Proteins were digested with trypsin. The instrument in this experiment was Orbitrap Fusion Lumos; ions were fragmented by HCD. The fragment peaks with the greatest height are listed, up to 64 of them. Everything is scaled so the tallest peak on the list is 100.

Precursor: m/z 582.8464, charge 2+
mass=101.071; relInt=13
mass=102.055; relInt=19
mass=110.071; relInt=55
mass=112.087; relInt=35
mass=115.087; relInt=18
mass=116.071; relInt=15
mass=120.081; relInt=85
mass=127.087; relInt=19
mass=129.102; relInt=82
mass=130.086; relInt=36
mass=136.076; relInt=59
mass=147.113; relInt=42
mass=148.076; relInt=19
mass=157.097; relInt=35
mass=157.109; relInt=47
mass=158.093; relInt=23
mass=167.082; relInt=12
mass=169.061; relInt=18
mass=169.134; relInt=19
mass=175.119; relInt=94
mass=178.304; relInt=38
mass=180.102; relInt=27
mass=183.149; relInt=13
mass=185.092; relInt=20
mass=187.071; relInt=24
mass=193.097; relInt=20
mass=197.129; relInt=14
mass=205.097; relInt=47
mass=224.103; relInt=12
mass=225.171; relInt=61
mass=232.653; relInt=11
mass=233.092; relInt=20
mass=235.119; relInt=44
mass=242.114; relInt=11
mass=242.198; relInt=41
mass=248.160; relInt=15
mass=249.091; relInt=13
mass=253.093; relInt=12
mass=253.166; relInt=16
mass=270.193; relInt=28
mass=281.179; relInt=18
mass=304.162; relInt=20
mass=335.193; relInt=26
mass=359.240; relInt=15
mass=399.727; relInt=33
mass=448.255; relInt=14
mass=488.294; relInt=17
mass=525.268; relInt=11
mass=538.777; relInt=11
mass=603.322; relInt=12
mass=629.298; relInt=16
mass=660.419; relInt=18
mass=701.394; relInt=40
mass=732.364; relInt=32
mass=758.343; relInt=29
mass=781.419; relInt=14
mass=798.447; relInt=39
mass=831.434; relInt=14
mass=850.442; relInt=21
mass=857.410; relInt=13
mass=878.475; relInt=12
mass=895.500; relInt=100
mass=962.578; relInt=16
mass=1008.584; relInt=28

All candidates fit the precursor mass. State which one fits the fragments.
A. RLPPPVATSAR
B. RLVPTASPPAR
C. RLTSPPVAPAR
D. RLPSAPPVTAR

A fits best. The b and y ions that match come to 10 for A, 5 for B, 5 for C and 7 for D.

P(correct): 99%
Fragment annotation:
mz,ion
895.500,y9
175.119,y1
157.109,y1-H2O
242.198,a2
701.394,y7
798.447,y8
112.087,imm. R-NH3
399.727,y8^2+
270.193,b2
1008.584,y10
158.093,y1-NH3
281.179,b5^2+
660.419,b6
253.166,b2-NH3
781.419,y8-NH3
448.255,y9^2+
878.475,y9-NH3